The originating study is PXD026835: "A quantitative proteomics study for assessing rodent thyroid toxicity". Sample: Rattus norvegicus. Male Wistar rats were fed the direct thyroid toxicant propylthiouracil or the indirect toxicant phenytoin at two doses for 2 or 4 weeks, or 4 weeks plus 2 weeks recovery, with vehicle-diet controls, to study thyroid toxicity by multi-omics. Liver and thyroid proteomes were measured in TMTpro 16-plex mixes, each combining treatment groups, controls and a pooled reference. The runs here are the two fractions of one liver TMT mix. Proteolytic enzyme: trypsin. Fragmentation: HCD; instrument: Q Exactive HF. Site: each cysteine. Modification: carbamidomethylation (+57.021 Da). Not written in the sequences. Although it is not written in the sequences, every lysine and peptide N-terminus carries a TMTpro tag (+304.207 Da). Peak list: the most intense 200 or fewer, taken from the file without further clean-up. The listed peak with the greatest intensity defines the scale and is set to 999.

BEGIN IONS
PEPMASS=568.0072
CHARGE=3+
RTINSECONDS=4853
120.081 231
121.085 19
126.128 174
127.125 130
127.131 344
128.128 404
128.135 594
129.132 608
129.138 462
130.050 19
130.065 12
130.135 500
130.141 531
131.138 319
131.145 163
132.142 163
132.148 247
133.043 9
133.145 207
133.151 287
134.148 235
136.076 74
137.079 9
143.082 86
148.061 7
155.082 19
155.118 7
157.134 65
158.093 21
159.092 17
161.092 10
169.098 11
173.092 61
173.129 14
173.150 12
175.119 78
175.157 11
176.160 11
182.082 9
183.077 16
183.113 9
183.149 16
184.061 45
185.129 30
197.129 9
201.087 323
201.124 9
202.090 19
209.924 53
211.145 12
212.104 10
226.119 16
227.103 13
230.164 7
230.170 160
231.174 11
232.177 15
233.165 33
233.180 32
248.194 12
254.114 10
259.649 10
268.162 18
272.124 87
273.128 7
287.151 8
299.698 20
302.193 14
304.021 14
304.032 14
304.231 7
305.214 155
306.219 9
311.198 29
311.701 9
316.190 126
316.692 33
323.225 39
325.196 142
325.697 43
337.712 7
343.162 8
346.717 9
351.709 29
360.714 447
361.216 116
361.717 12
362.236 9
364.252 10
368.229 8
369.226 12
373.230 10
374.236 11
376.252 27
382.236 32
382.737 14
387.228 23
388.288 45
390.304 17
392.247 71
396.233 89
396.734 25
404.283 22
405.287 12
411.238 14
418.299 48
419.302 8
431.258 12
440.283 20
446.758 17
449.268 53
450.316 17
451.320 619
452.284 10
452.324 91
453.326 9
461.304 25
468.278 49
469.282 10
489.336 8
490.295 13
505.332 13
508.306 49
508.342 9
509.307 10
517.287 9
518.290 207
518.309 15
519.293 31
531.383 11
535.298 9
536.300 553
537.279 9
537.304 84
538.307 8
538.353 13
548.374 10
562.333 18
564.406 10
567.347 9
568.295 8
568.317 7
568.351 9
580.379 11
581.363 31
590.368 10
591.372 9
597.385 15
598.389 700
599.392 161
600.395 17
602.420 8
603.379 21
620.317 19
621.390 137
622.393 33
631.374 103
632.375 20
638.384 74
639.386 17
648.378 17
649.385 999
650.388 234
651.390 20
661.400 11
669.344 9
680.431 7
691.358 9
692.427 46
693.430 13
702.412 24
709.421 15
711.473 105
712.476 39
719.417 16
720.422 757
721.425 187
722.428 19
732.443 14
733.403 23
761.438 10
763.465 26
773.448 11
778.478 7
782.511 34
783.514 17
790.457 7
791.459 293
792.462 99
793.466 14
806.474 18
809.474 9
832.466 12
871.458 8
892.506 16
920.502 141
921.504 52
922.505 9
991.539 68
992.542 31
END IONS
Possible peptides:
- SGSLAAEAIFK [near certain]
PTMs: only the fixed ones
Formula: C65[13C]14H130N14[15N]4O22
Matched intensity: 81%
Bond coverage: 10 of 10
Species: Rattus norvegicus
Measured neutral mass: 1701.000 Da
Fragment assignments:
m/z 120.081: imm(F)
m/z 121.085: imm(F) M+1
m/z 126.128: reporter
m/z 127.125: reporter
m/z 127.131: reporter
m/z 128.128: reporter
m/z 128.135: reporter
m/z 129.132: reporter
m/z 129.138: reporter
m/z 130.135: reporter
m/z 130.141: reporter
m/z 131.138: reporter
m/z 131.145: reporter
m/z 132.142: reporter
m/z 132.148: reporter
m/z 133.145: reporter
m/z 133.151: reporter
m/z 134.148: reporter
m/z 143.082: int(AA)
m/z 157.134: int(LA-CO)
m/z 173.092: int(AE-CO)
m/z 173.129: int(SL-CO)
m/z 183.077: int(AE-H2O)
m/z 183.113: int(SL-H2O)
m/z 185.129: int(LA)
m/z 201.087: int(AE)
m/z 201.124: int(SL)
m/z 202.090: int(AE) M+1
m/z 254.114: int(AAE-H2O)
m/z 272.124: int(AAE)
m/z 273.128: int(AAE) M+1
m/z 299.698: y2²⁺
m/z 305.214: cleaved tag
m/z 306.219: cleaved tag M+1
m/z 343.162: int(AAEA)
m/z 364.252: a1
m/z 392.247: b1
m/z 431.258: b2-H2O
m/z 449.268: b2
m/z 451.320: y1
m/z 452.324: y1 M+1
m/z 453.326: y1 M+2
m/z 508.306: a3
m/z 509.307: a3 M+1
m/z 518.290: b3-H2O
m/z 518.309: y7-H2O²⁺
m/z 519.293: b3-H2O M+1
m/z 536.300: b3
m/z 537.304: b3 M+1
m/z 538.307: b3 M+2
m/z 562.333: p-NH3³⁺
m/z 580.379: y2-H2O
m/z 581.363: y2-NH3
m/z 598.389: y2
m/z 599.392: y2 M+1
m/z 600.395: y2 M+2
m/z 621.390: a4
m/z 622.393: a4 M+1
m/z 631.374: b4-H2O
m/z 632.375: b4-H2O M+1
m/z 649.385: b4
m/z 650.388: b4 M+1
m/z 651.390: b4 M+2
m/z 692.427: a5
m/z 693.430: a5 M+1
m/z 702.412: b5-H2O
m/z 711.473: y3
m/z 712.476: y3 M+1
m/z 720.422: b5
m/z 721.425: b5 M+1
m/z 722.428: b5 M+2
m/z 763.465: a6
m/z 773.448: b6-H2O
m/z 782.511: y4
m/z 783.514: y4 M+1
m/z 791.459: b6
m/z 792.462: b6 M+1
m/z 793.466: b6 M+2
m/z 892.506: a7
m/z 920.502: b7
m/z 921.504: b7 M+1
m/z 922.505: b7 M+2
m/z 991.539: b8
m/z 992.542: b8 M+1